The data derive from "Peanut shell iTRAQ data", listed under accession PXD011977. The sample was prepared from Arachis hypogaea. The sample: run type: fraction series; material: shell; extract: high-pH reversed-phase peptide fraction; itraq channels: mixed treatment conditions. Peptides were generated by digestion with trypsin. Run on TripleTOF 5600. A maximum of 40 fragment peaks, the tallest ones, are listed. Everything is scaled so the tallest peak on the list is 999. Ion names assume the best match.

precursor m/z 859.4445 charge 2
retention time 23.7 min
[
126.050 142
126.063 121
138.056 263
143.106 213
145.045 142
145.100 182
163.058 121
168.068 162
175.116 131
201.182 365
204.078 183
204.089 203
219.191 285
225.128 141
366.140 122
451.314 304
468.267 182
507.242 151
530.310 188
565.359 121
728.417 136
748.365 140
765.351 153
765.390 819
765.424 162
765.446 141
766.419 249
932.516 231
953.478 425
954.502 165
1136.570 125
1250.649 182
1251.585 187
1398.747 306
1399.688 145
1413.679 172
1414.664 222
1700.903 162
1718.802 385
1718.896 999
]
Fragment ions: 175.12 -> y1, 468.27 -> b1, 748.37 -> y7-NH3, 765.39 -> y7, 953.48 -> b5
Likeliest peptide: [+304.2054]-YQELDPTFSGTR - 90%
Cleavages seen: 3 of 11
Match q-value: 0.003
Source protein: Alpha-soluble NSF attachment protein (Ahy_A10g050041, A0A445B8H1)
Residues: 219-230
Species: Arachis hypogaea
Precursor neutral mass: 1716.874 Da